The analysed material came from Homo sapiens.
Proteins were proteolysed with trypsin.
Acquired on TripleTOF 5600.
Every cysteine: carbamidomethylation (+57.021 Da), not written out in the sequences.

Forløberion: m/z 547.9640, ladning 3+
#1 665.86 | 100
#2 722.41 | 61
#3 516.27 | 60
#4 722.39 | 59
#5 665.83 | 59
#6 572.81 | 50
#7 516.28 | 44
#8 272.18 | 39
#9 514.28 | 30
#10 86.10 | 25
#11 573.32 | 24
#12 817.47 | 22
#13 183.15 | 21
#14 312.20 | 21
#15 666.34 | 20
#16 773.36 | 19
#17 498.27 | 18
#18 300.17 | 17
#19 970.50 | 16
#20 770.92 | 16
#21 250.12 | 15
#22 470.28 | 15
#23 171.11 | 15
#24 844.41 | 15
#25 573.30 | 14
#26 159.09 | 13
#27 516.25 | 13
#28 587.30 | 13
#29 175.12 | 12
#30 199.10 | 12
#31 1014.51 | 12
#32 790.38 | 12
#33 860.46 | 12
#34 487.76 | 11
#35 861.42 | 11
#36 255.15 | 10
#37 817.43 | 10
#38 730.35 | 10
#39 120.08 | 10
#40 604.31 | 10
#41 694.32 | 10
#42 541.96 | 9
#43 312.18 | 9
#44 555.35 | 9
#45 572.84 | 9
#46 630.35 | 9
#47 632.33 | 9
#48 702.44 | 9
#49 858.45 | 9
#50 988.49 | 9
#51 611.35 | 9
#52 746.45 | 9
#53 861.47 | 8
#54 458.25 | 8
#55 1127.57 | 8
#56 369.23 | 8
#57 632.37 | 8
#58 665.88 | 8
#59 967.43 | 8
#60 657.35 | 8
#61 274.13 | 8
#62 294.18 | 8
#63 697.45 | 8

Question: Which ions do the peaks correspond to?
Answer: 175.12 = y1 +R, 604.31 = y5, 790.38 = y7 +GE, 861.42 = y8 +A, 487.76 = y9++ +L, 516.27 = y10++ +G, 572.81 = y11++ +I, 665.86 = y12++ +W, 722.39 = y13++ +L, 770.92 = y14++ +P, 199.10 = b2 +TP, 312.20 = b3 +L, 498.27 = b4 +W, 611.35 = b5 +I, 458.25 = y4-NH3, 773.36 = y7-NH3, 844.41 = y8-NH3, 1014.51 = y10-NH3, 1127.57 = y11-NH3, 294.18 = b3-H2O, 171.11 = a2, 541.96 = parent-H2O+++, 272.18 = internal LW-CO, 300.17 = internal LW, 86.10 = immonium L/I, 159.09 = immonium W

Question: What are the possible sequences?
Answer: TPLWIGLAGEEGSRR (prob. 99%)

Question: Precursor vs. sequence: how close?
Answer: A theoretical m/z of 547.9618 puts the error at +4.1 ppm.

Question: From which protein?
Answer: C-type mannose receptor 2 (MRC2, Q9UBG0), residues 1181 to 1195.

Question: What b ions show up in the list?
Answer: b2, b3, b4 and b5.